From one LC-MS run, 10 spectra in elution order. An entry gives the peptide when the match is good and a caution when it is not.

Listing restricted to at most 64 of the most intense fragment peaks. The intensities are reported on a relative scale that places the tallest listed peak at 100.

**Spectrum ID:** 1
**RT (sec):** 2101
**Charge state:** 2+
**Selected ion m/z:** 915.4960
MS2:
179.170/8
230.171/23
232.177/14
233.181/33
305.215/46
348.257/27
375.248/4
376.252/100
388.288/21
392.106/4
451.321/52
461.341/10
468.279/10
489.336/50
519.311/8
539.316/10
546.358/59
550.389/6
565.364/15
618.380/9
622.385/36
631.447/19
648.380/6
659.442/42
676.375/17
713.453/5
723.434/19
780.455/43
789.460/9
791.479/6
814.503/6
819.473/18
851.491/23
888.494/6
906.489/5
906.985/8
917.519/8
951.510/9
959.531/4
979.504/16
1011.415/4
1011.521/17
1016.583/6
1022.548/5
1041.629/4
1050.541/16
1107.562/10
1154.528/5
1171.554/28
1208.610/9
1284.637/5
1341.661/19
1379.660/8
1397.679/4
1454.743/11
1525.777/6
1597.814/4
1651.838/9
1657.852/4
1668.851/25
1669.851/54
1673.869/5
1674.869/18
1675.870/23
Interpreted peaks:
451.32: y1
565.36: y2
622.39: y3
723.43: y4
780.46: y5
851.49: y6
1011.52: y7
1171.55: y8
1284.64: y9
1341.66: y10
1454.74: y11
376.25: b1
489.34: b2
546.36: b3
659.44: b4
819.47: b5
979.50: b6
1050.54: b7
1107.56: b8
1208.61: b9
1154.53: y8-NH3
348.26: a1
461.34: a2
631.45: a4
791.48: a5
951.51: a6
1022.55: a7
906.49: precursor-H2O++
906.99: precursor-NH3++
392.11: C(cam)C(cam)A internal
305.22: whole tag
Top candidate: (tmtpro)-ALGIC(cam)C(cam)AGTGNK(tmtpro) (99%)
Modified residues: a TMTpro tag on the N-terminus, carbamidomethylation on C5, carbamidomethylation on C6 and a TMTpro tag on K12 | Mass error: -0.6 ppm | Precursor neutral mass: 1828.977 Da | Cleavage: one end was not made by the enzyme

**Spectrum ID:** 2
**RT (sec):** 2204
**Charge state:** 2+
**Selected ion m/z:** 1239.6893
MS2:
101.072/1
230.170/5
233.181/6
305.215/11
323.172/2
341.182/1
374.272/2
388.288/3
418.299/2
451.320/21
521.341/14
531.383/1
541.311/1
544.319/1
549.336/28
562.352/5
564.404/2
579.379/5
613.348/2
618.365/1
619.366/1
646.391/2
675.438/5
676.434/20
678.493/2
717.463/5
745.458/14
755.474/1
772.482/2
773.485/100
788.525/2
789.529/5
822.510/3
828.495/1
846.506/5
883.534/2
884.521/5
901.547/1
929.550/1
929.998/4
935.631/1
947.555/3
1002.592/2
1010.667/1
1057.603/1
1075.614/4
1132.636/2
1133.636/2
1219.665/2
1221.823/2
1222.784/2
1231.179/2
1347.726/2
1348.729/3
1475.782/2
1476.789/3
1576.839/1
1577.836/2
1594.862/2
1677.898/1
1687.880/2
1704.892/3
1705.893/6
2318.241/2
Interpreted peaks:
451.32: y1
579.38: y2
676.43: y3
773.49: y4
901.55: y5
1002.59: y6
549.34: b2
646.39: b3
745.46: b4
846.51: b5
947.56: b6
1075.61: b7
1132.64: b8
1219.67: b9
1347.73: b10
1475.78: b11
1576.84: b12
1704.89: b13
562.35: y2-NH3
755.47: y4-H2O
884.52: y5-NH3
828.50: b5-H2O
929.55: b6-H2O
1057.60: b7-H2O
374.27: a1
521.34: a2
717.46: a4
323.17: QPP internal
101.07: immonium Q
305.22: whole tag
1133.64: b8 13C
1348.73: b10 13C
1476.79: b11 13C
1577.84: b12 13C
1705.89: b13 13C
Top candidate: (tmtpro)-PFPVTTQGSQQTQPPQK(tmtpro) selected as M+1 (99%)
Modified residues: a TMTpro tag on the N-terminus and a TMTpro tag on K17 | Precursor neutral mass: 2477.364 Da (M+1 peak)

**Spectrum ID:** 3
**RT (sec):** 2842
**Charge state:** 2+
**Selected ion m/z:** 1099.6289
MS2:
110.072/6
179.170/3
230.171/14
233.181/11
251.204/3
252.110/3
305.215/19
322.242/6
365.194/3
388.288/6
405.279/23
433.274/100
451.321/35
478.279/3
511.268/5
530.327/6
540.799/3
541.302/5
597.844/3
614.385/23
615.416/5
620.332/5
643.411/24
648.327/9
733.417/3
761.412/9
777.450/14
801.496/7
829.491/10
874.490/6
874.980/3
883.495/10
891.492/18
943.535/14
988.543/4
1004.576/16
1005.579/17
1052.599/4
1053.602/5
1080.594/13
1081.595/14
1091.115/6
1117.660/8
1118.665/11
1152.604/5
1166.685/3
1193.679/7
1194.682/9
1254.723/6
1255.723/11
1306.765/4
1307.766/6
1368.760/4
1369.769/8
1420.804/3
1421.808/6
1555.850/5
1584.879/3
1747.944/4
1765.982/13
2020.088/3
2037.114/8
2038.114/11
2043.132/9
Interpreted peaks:
451.32: y1
614.39: y2
777.45: y3
891.49: y4
1004.58: y5
1117.66: y6
1254.72: y7
1368.76: y8
433.27: b1
530.33: b2
643.41: b3
829.49: b4
943.54: b5
1080.59: b6
540.80: b6++
1193.68: b7
1306.77: b8
1420.80: b9
1747.94: y11-NH3
405.28: a1
615.42: a3
801.50: a4
1052.60: a6
252.11: NH internal
365.19: NHL internal
478.28: NHLL internal
511.27: PLWN internal
648.33: PLWNH internal
761.41: PLWNHL internal
110.07: immonium H
305.22: whole tag
541.30: b6++ 13C
1005.58: y5 13C
1053.60: a6 13C
1081.60: b6 13C
1118.67: y6 13C
1194.68: b7 13C
1255.72: y7 13C
1307.77: b8 13C
1369.77: y8 13C
1421.81: b9 13C
Top candidate: (tmtpro)-QPLWNHLLNYYK(tmtpro) selected as M+1 (99%)
Modified residues: a TMTpro tag on the N-terminus and a TMTpro tag on K12 | Precursor neutral mass: 2197.243 Da (M+1 peak)

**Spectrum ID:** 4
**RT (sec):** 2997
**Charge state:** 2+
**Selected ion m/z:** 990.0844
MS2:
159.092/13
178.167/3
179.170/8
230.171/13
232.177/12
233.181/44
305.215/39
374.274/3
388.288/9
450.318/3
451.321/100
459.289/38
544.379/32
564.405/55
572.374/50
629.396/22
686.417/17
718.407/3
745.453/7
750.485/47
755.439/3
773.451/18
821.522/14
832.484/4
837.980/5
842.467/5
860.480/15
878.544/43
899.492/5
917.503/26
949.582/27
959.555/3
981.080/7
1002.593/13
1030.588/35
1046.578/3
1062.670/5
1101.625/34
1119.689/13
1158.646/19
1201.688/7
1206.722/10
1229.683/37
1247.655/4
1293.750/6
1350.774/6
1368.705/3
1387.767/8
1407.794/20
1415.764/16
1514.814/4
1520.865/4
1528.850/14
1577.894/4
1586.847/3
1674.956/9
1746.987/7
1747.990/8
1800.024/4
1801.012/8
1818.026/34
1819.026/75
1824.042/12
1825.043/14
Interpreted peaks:
451.32: y1
564.41: y2
750.49: y3
821.52: y4
878.54: y5
949.58: y6
1062.67: y7
1119.69: y8
1206.72: y9
1293.75: y10
1350.77: y11
1407.79: y12
1577.89: y14
459.29: b2
572.37: b3
629.40: b4
686.42: b5
773.45: b6
860.48: b7
917.50: b8
1030.59: b9
1101.63: b10
1158.65: b11
1229.68: b12
1415.76: b13
1528.85: b14
755.44: b6-H2O
842.47: b7-H2O
899.49: b8-H2O
374.27: a1
544.38: a3
745.45: a6
832.48: a7
1002.59: a9
1201.69: a12
1387.77: a13
981.08: precursor-H2O++
159.09: immonium W
305.22: whole tag
Top candidate: (tmtpro)-PGLGGSSGLAGAWLK(tmtpro) (99%)
Modified residues: a TMTpro tag on the N-terminus and a TMTpro tag on K15 | Mass error: +2.3 ppm | Precursor neutral mass: 1978.154 Da

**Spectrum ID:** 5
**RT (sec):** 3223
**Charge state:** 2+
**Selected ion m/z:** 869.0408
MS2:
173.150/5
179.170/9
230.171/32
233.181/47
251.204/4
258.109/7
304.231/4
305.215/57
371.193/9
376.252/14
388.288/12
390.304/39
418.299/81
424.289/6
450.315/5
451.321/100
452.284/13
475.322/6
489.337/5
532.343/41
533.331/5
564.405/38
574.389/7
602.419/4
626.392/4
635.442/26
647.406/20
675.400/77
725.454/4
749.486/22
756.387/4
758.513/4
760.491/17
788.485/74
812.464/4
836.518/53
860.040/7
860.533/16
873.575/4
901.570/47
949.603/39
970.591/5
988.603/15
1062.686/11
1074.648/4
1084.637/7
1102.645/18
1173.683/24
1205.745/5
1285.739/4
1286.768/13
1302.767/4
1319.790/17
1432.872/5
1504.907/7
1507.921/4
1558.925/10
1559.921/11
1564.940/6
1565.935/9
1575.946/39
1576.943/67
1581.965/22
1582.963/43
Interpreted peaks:
451.32: y1
564.41: y2
635.44: y3
749.49: y4
836.52: y5
949.60: y6
1062.69: y7
1205.75: y8
1319.79: y9
418.30: b1
532.34: b2
675.40: b3
788.49: b4
901.57: b5
988.60: b6
1102.65: b7
1173.68: b8
1286.77: b9
1302.77: y9-NH3
970.59: b6-H2O
1084.64: b7-H2O
390.30: a1
647.41: a3
760.49: a4
873.58: a5
1074.65: a7
860.04: precursor-H2O++
860.53: precursor-NH3++
258.11: NE(me) internal
371.19: NE(me)I internal
305.22: whole tag
Top candidate: (tmtpro)-INE(me)ILSNALK(tmtpro) (90%)
Modified residues: a TMTpro tag on the N-terminus, methylation on E3 and a TMTpro tag on K10 | Mass error: -1.3 ppm | Precursor neutral mass: 1736.067 Da

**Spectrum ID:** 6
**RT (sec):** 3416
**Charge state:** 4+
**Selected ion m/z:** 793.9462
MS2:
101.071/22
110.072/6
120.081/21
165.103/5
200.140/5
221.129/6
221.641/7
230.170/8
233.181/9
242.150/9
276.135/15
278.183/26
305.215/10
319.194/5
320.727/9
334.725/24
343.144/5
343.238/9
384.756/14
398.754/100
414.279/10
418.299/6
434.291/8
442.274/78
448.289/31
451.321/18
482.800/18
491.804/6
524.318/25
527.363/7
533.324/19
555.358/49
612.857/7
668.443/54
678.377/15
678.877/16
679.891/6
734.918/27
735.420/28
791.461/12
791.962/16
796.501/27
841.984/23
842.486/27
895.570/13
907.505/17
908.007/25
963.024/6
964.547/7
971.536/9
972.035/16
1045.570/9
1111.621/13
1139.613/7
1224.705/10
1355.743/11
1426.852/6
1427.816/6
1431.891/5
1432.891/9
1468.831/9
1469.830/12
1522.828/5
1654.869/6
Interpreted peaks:
451.32: y1
964.55: y5
1111.62: y6
1224.71: y7
612.86: y7++
1355.74: y8
678.38: y8++
1468.83: y9
734.92: y9++
791.46: y10++
841.98: y11++
907.51: y12++
971.54: y13++
442.27: b1
221.64: b1++
555.36: b2
278.18: b2++
668.44: b3
334.73: b3++
796.50: b4
398.75: b4++
895.57: b5
448.29: b5++
491.80: b6++
679.89: b9++
434.29: y1-NH3
963.02: y13-NH3++
482.80: b6-H2O++
533.32: b7-H2O++
414.28: a1
527.36: a2
242.15: LQ internal
276.14: FQ internal
101.07: immonium Q
110.07: immonium H
120.08: immonium F
305.22: whole tag
678.88: y8++ 13C
735.42: y9++ 13C
791.96: y10++ 13C
842.49: y11++ 13C
908.01: y12++ 13C
972.04: y13++ 13C
1469.83: y9 13C
Top candidate: (tmtpro)-HILQVSTFQMTILMLFNNREK(tmtpro) selected as M+1 (80%); alternatively (tmtpro)-HILQVSTFQ(deam)MTILMLFNNREK(tmtpro) (5%)
Precursor neutral mass: 3171.756 Da (M+1 peak)

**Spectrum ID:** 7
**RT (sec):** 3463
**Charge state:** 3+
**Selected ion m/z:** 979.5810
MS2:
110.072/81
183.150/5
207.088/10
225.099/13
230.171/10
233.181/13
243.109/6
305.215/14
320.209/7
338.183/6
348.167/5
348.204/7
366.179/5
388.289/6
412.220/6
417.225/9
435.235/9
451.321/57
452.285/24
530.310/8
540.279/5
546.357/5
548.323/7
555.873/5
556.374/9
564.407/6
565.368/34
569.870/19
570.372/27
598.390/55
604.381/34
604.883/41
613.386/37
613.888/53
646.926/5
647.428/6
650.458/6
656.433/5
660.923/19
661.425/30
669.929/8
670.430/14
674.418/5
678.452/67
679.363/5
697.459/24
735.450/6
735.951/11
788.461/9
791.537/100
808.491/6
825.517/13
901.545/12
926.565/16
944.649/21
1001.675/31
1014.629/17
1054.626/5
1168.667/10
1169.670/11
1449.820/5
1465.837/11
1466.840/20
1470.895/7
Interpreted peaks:
451.32: y1
598.39: y2
697.46: y3
825.52: y4
926.57: y5
1054.63: y6
1168.67: y7
1465.84: y10
452.29: b1
565.37: b2
678.45: b3
791.54: b4
1001.68: b6
569.87: b7++
613.39: b8++
669.93: b9++
735.45: b10++
808.49: y4-NH3
604.38: b8-H2O++
660.92: b9-H2O++
650.46: a3
207.09: HS-H2O internal
225.10: HS internal
243.11: NQ internal
338.18: LHS internal
348.20: PLH internal
412.22: PTVN internal
435.24: PLHS internal
540.28: PTVNQ internal
548.32: PLHSL internal
679.36: PLHSLM internal
110.07: immonium H
305.22: whole tag
570.37: b7++ 13C
604.88: b8-H2O++ 13C
613.89: b8++ 13C
661.43: b9-H2O++ 13C
670.43: b9++ 13C
735.95: b10++ 13C
1169.67: y7 13C
1466.84: y10 13C
Top candidate: (tmtpro)-FLIIPLHSLMPTVNQTQVFK(tmtpro) selected as M+2 (99%)
Modified residues: a TMTpro tag on the N-terminus and a TMTpro tag on K20 | Precursor neutral mass: 2935.721 Da (M+2 peak)

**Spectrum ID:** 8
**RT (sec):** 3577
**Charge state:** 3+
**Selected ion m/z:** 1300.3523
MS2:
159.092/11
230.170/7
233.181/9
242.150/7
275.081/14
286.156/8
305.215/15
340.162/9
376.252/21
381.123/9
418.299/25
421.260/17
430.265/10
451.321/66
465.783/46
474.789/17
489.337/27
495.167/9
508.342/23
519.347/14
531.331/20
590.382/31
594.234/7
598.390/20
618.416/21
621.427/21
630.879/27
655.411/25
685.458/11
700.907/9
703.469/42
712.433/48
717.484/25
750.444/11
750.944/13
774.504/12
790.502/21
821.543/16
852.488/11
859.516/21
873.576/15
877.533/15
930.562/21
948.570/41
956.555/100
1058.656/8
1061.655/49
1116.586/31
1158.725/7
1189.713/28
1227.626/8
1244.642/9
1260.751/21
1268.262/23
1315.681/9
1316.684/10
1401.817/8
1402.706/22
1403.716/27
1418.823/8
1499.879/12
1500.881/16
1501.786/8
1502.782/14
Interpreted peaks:
451.32: y1
598.39: y2
655.41: y3
712.43: y4
956.56: y6
1116.59: y7
1244.64: y8
1315.68: y9
1402.71: y10
1501.79: y11
376.25: b1
489.34: b2
590.38: b3
703.47: b4
790.50: b5
877.53: b6
948.57: b7
1061.66: b8
1189.71: b9
1260.75: b10
1418.82: b12
1227.63: y8-NH3
685.46: b4-H2O
930.56: b7-H2O
1499.88: b13-H2O
242.15: LQ internal
275.08: NC(cam) internal
286.16: VW internal
381.12: C(cam)YG internal
495.17: NC(cam)YG internal
159.09: immonium W
305.22: whole tag
1316.68: y9 13C
1403.72: y10 13C
1500.88: b13-H2O 13C
1502.78: y11 13C
Top candidate: (tmtpro)-AITISSALQAGTVWVNC(cam)YGVVSAQC(cam)PFGGFK(tmtpro) selected as M+2 (90%); alternatively (tmtpro)-AITISSALQAGTVWVN(deam)C(cam)YGVVSAQC(cam)PFGGFK(tmtpro) selected as M+1 (5%)
Modified residues: a TMTpro tag on the N-terminus, carbamidomethylation on C17, carbamidomethylation on C25 and a TMTpro tag on K31 | Precursor neutral mass: 3898.035 Da (M+2 peak)

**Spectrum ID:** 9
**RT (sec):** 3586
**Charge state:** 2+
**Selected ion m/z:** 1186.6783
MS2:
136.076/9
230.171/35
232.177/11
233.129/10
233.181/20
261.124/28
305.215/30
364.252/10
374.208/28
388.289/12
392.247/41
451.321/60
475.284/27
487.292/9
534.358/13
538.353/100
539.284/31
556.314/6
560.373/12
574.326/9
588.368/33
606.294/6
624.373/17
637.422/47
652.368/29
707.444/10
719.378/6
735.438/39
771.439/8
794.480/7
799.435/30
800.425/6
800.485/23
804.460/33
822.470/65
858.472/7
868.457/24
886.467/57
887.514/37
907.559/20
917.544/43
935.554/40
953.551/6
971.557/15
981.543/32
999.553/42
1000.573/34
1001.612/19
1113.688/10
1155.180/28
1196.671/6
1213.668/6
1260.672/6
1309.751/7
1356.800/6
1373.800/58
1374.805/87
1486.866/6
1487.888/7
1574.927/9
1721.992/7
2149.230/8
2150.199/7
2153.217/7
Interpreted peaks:
451.32: y1
538.35: y2
637.42: y3
800.49: y4
887.51: y5
1113.69: y7
1373.80: y9
917.54: y13++
392.25: b1
539.28: b2
652.37: b3
799.44: b4
886.47: b5
999.55: b6
735.44: y10-NH3++
475.28: b2-CH4SO
588.37: b3-CH4SO
822.47: b5-CH4SO
868.46: b5-H2O
935.55: b6-CH4SO
981.54: b6-H2O
364.25: a1
624.37: a3
771.44: a4
858.47: a5
971.56: a6
233.13: PY-CO internal
261.12: PY internal
374.21: IPY internal
487.29: IPYI internal
574.33: PYIIS internal
136.08: immonium Y
305.22: whole tag
1374.81: y9 13C
Top candidate: (tmtpro)-SM(ox)IFSIPYIISYVSK(tmtpro) (99%)
Modified residues: a TMTpro tag on the N-terminus, oxidation on M2 and a TMTpro tag on K15 | Mass error: +2.6 ppm | Precursor neutral mass: 2371.342 Da | Cleavage: one end was not made by the enzyme

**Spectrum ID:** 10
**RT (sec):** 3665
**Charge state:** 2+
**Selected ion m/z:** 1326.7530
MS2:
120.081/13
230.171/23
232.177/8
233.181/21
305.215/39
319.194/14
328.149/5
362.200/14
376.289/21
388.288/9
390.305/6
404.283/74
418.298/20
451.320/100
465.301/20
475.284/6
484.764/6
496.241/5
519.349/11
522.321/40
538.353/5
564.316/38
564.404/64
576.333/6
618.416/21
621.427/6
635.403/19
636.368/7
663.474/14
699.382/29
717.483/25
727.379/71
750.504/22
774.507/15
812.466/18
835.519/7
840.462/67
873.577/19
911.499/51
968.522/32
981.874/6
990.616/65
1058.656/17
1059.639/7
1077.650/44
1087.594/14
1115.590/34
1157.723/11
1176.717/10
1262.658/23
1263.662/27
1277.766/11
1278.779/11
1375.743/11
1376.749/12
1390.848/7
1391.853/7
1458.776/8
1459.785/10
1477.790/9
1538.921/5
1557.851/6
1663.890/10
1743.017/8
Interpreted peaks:
451.32: y1
564.40: y2
663.47: y3
750.50: y4
990.62: y6
1077.65: y7
1176.72: y8
1277.77: y9
1390.85: y10
404.28: b1
564.32: b2
727.38: b3
840.46: b4
911.50: b5
968.52: b6
1115.59: b7
1262.66: b8
1375.74: b9
1059.64: y7-H2O
1458.78: b10-H2O
1557.85: b11-H2O
376.29: a1
699.38: a3
812.47: a4
1087.59: a7
328.15: SPE(me) internal
120.08: immonium F
305.22: whole tag
1263.66: b8 13C
1278.78: y9 13C
1376.75: b9 13C
1391.85: y10 13C
1459.79: b10-H2O 13C
Top candidate: (tmtpro)-VC(cam)YIAGFFLTVSPE(me)SVLK(tmtpro) (90%)
Modified residues: a TMTpro tag on the N-terminus, carbamidomethylation on C2, methylation on E14 and a TMTpro tag on K18 | Mass error: +0.8 ppm | Precursor neutral mass: 2651.491 Da

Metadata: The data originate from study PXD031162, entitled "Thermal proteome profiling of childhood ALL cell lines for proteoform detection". The biological source of the sample is Homo sapiens. The sample: material: cells; health: childhood B cell precursor acute lymphoblastic leukemia; extract: soluble protein after heat treatment; fraction: 56. Protein digestion was performed with trypsin. Instrument = Q Exactive HF; fragmentation = HCD.